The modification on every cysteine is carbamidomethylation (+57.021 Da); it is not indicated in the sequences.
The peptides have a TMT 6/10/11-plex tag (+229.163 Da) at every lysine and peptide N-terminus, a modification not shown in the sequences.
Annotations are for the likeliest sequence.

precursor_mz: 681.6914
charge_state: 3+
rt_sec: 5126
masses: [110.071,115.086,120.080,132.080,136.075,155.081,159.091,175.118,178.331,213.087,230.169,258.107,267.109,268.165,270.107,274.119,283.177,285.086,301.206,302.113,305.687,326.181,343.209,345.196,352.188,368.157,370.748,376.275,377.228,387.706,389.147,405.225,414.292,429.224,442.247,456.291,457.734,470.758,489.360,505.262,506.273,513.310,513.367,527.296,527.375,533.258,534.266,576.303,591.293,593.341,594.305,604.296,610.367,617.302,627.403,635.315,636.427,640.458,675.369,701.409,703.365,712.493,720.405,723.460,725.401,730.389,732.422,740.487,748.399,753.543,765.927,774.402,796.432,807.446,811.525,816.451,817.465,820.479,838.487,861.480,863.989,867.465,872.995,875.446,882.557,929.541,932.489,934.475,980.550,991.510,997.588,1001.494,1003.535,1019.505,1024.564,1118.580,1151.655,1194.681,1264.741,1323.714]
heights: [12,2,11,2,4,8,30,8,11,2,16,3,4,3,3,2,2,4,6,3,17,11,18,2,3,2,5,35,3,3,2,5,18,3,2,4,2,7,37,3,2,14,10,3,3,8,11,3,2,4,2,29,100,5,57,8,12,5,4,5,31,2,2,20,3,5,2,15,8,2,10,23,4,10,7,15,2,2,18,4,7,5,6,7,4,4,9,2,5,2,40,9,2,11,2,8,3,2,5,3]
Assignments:
y1 376.275
y2 489.360
y3 636.427
y4 723.460
y5 838.487
y6 1024.564
b1 345.196
b3 533.258
b4 604.296
b5 703.365
b6 774.402
b7 875.446
b9 1019.505
y5-H2O 820.479
y8-NH3^2 576.303
b9-H2O 1001.494
a3 505.262
a5 675.369
a9 991.510
int SWD 389.147
F immonium 120.080
W immonium 159.091
whole tag 230.169
Call: DGMAVATGSWDSFLK (0.99)
Mods: only the fixed ones
Molecular formula: C86[13C]8H145N19[15N]2O27S
Precursor mass error: -1.2 ppm
Bond coverage: 12 of 14
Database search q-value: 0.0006
Observed mass: 2042.052 Da
Order taken from the database: G2-M3, G8-S9

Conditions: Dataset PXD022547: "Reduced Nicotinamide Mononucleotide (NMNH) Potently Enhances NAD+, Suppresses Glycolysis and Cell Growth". Organism(s): Homo sapiens. Sample conditions: material: cultured cells. The protein sample was treated with trypsin for digestion. Instrument and fragmentation method: Orbitrap Fusion Lumos, HCD.